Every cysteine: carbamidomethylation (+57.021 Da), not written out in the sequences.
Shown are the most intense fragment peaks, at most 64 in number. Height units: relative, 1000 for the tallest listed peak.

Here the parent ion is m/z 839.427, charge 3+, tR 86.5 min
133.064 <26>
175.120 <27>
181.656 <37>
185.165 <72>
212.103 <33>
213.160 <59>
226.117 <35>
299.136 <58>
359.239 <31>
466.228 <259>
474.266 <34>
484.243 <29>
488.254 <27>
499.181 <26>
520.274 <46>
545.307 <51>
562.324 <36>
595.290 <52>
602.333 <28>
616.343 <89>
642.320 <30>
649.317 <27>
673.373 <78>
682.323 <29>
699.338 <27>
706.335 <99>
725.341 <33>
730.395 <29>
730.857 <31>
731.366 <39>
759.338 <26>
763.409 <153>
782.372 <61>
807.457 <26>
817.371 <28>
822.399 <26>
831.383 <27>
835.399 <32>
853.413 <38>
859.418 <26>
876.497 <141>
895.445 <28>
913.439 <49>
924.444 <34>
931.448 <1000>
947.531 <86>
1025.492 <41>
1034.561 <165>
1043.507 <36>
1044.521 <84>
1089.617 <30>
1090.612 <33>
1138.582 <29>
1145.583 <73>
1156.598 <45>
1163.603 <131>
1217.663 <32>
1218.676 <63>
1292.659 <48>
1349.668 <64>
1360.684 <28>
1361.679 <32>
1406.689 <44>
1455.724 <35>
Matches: {"VLW(+3.99)QAAGPDTISGATIPQGEQSTGK": "85%"}
Modifications: oxidation to kynurenine on W3 | Monoisotopic mass: 2515.2554 Da | Intensity explained: 53% | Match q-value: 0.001 | Source protein: Immunogenic protein MPT63 (mpt63, P9WIP1) | Location: 108-132 | Protein's organism: Mycobacterium tuberculosis
Explained peaks:
mz,ion
931.448,y9
466.228,y9++
706.335,y7
1044.521,y10
673.373,b6
1145.583,y11
185.165,a2
213.160,b2
913.439,y9-H2O
520.274,y5
1156.598,b11
1025.492,b10-H2O
1043.507,b10
226.117,PQ internal
1455.724,b15-NH3
924.444,b9-H2O
1361.679,y14 13C
730.395,b7
1138.582,b11-H2O
1360.684,y14
817.371,y8-NH3
602.333,b5
649.317,y6

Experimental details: The sample was taken from Mycobacterium tuberculosis H37Rv. The peptides result from digestion with trypsin. Spectrometer: Orbitrap Eclipse.